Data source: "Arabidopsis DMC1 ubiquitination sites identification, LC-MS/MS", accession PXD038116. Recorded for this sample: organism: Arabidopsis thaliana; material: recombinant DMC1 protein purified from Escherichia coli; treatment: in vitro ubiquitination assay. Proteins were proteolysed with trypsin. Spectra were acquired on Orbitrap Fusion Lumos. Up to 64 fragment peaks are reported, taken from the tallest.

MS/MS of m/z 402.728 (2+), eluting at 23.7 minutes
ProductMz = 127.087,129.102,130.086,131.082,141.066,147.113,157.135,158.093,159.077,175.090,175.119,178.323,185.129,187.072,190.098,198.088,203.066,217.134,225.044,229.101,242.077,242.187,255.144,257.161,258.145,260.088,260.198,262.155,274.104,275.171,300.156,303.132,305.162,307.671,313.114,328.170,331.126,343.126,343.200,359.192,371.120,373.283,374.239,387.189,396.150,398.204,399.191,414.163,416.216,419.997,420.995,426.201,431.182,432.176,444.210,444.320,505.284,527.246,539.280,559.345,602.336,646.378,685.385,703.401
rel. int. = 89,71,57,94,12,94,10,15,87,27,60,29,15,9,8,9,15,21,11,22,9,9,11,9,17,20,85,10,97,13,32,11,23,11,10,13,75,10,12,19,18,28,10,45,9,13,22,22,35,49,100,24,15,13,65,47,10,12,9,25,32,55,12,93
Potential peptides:
1) TGSDALIK | 0.99
Chemical formula: C34H61N9O13
Intensity explained: 55%
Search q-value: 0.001
Measured neutral mass: 803.441 Da
Residues whose order the peaks leave open: none
Annotated peaks: {"y1-H2O": 129.102, "y1-NH3": 130.086, "a2": 131.082, "b2-H2O": 141.066, "y1": 147.113, "b2": 159.077, "int GSD-H2O": 242.077, "y2-H2O": 242.187, "int GSD": 260.088, "y2": 260.198, "int SDA": 274.104, "int DAL": 300.156, "int GSDA": 331.126, "b4-H2O": 343.126, "y7-H2O^2+": 343.200, "y3": 373.283, "int SDAL": 387.189, "b5-H2O": 414.163, "b5": 432.176, "y4": 444.320, "b6-H2O": 527.246, "y5": 559.345, "y6": 646.378, "y7-H2O": 685.385, "y7": 703.401}